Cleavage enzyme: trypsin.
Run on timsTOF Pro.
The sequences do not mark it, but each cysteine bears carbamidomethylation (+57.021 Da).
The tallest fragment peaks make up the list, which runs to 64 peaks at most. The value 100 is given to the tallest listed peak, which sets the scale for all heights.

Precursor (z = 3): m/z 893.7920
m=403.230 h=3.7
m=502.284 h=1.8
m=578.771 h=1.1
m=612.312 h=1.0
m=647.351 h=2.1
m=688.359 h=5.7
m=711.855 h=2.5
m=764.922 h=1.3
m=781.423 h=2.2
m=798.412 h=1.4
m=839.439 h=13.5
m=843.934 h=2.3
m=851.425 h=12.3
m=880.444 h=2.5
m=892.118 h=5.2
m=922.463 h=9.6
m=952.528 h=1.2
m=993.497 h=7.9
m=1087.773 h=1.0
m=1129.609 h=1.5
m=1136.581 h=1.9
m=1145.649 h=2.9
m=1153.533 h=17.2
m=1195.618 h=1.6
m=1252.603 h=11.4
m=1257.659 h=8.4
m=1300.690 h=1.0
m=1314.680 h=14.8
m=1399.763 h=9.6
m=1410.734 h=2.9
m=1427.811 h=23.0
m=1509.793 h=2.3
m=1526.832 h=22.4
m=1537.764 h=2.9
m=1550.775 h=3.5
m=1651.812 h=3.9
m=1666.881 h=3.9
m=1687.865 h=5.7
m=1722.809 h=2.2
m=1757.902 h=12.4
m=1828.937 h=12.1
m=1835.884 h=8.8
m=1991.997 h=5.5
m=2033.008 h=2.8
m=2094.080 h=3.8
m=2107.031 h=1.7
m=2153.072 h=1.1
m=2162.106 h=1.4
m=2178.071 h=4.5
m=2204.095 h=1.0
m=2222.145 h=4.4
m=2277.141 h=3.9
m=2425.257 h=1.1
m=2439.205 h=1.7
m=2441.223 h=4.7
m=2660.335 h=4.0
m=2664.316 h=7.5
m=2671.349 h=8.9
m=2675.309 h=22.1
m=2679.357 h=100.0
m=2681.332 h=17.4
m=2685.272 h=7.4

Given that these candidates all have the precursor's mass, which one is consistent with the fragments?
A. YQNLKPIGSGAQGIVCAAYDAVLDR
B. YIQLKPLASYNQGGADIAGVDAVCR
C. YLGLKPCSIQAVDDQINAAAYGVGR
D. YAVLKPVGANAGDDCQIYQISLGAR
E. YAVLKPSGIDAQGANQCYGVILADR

Candidate A.

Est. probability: 0.99
Fragment matches: 403.230 (y_3) | 647.351 (b_5) | 688.359 (y_6) | 711.855 (y_13++) | 839.439 (y_24+++) | 843.934 (b_16++) | 851.425 (y_7) | 922.463 (y_8) | 993.497 (y_9) | 1129.609 (b_11) | 1153.533 (y_10) | 1195.618 (b_23++) | 1252.603 (y_11) | 1257.659 (b_12) | 1314.680 (b_13) | 1410.734 (b_14-NH3) | 1509.793 (b_15-NH3) | 1526.832 (b_15) | 1550.775 (y_14) | 1757.902 (b_17) | 1828.937 (b_18) | 1991.997 (b_19) | 2033.008 (y_20) | 2107.031 (b_20) | 2178.071 (b_21) | 2277.141 (b_22) | 2679.357 (precursor)